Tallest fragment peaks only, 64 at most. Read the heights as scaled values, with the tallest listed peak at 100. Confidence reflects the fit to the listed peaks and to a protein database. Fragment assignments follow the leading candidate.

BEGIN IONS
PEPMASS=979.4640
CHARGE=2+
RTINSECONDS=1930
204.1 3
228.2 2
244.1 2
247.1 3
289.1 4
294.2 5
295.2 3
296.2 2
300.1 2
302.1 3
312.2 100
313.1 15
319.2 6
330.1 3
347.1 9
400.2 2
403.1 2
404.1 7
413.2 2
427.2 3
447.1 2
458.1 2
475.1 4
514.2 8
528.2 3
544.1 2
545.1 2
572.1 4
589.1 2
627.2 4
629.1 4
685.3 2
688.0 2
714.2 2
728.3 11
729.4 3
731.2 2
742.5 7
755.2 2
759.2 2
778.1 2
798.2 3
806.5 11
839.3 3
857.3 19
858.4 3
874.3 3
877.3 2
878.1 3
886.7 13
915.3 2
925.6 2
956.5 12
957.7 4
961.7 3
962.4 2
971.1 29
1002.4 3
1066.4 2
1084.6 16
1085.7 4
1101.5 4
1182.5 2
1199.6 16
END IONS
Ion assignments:
294.2	y2-H2O
312.2	y2
319.2	a2
330.1	b2-NH3
347.1	b2
404.1	b3
427.2	y3
447.1	a4
458.1	b4-NH3
475.1	b4
514.2	y4
572.1	b5-NH3
589.1	b5
627.2	y5
629.1	b6-NH3
728.3	y6
729.4	y6 M+1
759.2	b7
778.1	y14++
806.5	y15++
857.3	y7 or b8-NH3
874.3	b8
886.7	y16++
956.5	y8
957.7	y8 M+1
1002.4	b9
1084.6	y9
1085.7	y9 M+1
1101.5	b10
1199.6	y10
Candidate: WC[+57.0215]GANGIDKVETLSDHR
Reliability: near certain, 99%
Runners-up: none
Calculated mass: 1956.9112 Da | Error: +1.1 ppm | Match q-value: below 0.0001 | Protein match: Thiol peroxidase (tpx, P80864) | Location: 93-109 | Measured neutral mass: 1956.913 Da | Order not fixed by the main ion series: G6-I7, H16-R17

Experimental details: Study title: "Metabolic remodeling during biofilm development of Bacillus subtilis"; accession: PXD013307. The sample was sourced from Bacillus subtilis subsp. subtilis NCIB 3610 = ATCC 6051 = DSM 10. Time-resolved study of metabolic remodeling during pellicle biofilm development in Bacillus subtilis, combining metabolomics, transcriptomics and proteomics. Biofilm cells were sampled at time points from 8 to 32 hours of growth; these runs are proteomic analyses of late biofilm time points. Conditions of this sample: strain: NCIB 3610; material: pellicle biofilm cells; time: 32 h. Proteins were subjected to digestion with trypsin. Fragmentation was done with HCD. Fragments were measured at unit resolution, so match them within 0.5 m/z.